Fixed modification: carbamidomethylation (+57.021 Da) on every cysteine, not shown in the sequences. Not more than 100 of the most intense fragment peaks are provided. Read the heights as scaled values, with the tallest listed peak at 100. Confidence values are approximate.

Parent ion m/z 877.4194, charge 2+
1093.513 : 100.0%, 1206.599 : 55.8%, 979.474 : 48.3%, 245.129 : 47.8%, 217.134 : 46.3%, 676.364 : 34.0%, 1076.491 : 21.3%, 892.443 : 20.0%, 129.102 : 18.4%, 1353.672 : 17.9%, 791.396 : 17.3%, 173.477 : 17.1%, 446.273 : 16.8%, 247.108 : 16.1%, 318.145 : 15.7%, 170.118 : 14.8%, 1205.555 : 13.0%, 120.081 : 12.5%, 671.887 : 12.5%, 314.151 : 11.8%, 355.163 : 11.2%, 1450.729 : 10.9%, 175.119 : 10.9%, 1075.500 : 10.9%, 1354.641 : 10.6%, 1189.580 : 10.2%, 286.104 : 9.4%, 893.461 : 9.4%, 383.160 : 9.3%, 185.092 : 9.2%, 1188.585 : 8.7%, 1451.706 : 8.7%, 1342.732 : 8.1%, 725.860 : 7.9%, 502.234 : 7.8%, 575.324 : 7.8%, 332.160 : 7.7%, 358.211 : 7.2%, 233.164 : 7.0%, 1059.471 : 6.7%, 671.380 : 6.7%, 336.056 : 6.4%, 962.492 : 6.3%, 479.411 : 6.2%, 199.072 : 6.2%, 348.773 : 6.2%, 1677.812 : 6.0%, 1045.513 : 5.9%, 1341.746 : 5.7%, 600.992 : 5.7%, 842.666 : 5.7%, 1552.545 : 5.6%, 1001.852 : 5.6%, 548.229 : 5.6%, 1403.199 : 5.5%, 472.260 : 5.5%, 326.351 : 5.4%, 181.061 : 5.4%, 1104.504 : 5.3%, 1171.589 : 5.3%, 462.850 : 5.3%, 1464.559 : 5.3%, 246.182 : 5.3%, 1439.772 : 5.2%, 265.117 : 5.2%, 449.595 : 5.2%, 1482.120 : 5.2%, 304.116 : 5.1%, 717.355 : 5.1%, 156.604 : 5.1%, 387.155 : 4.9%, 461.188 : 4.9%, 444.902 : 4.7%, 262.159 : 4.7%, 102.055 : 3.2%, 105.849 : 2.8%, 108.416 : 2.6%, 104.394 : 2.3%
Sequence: ESSPFINSTDTEK[hydroxyisobutyryl]GR 90%
Precursor error: +4.3 ppm
Backbone bonds with an ion: 11 of 14
Protein match: Solute carrier family 12 member 5 (Slc12a5, Q91V14)
Position in protein: 47-61
Species: Mus musculus
Order not fixed by the main ion series: E1-S3, K13-G14
What each peak is: 175.119 y1+ | 446.273 y3+ | 575.324 y4+ | 676.364 y5+ | 791.396 y6+ | 892.443 y7+ | 979.474 y8+ | 1093.513 y9+ | 1206.599 y10+ | 1353.672 y11+ | 1450.729 y12+ | 725.860 y12++ | 304.116 b3+ | 548.229 b5+ | 1075.500 y9-H2O+ | 1076.491 y9-NH3+ | 1188.585 y10-H2O+ | 1189.580 y10-NH3+ | 717.355 y12-NH3++ | 199.072 b2-H2O+ | 286.104 b3-H2O+ | 383.160 b4-H2O+ | 102.055 a1+ | 185.092 internal-SP | 217.134 internal-PF-CO | 245.129 internal-PF | 314.151 internal-SPF-H2O | 332.160 internal-SPF | 358.211 internal-PFI | 472.260 internal-PFIN | 120.081 imm. F

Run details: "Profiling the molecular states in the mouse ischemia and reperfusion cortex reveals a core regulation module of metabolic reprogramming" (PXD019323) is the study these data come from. The sample was taken from Mus musculus. The protease here was trypsin. Instrument = Q Exactive Plus; fragmentation = HCD.